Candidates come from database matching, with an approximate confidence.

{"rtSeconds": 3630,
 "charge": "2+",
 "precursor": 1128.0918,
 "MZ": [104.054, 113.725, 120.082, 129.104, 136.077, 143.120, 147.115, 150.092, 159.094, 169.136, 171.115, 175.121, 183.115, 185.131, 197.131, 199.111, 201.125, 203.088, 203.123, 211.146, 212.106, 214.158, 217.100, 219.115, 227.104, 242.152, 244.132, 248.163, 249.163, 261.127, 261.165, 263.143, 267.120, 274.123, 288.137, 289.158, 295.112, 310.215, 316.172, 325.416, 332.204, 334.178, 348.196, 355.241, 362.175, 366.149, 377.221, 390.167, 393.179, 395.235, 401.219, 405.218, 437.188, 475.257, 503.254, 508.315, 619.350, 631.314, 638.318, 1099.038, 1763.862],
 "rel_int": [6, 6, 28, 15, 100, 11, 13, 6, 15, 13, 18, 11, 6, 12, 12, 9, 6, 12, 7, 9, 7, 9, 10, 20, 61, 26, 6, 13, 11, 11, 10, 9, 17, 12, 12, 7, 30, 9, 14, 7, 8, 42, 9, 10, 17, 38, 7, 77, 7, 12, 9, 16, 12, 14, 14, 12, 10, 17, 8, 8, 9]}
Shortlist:
#1 AVYMALFSAYPEYIQLFTK	highly likely, 90%
Modified residues: none | Share of listed intensity explained: 50% | Source protein: Myoglobin (CSKR_112293, Q8T6J8) | Precursor neutral mass: 2254.169 Da | Residues whose order the peaks leave open: A1-V2, M4-Q15
Peak annotations:
- y1, 147.115
- y2, 248.163
- y3, 395.235
- y4, 508.315
- b2, 171.115
- b3, 334.178
- y1-H2O, 129.104
- y3-H2O, 377.221
- y5-NH3, 619.350
- b3-H2O, 316.172
- a2, 143.120
- internal LFS, 348.196
- internal IQL, 355.241
- internal YMA, 366.149
- internal YPE, 390.167
- internal YIQ, 405.218
- internal PEYI, 503.254
- internal PEYIQ, 631.314
- imm M, 104.054
- imm F, 120.082
- imm Y, 136.077

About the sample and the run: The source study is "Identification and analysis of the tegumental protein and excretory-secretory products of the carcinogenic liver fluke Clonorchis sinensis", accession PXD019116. Species in the dataset: Rattus norvegicus and Clonorchis sinensis. Recorded for this sample: time: adult stage. Protein cleavage by trypsin. Acquired on LTQ Orbitrap Elite.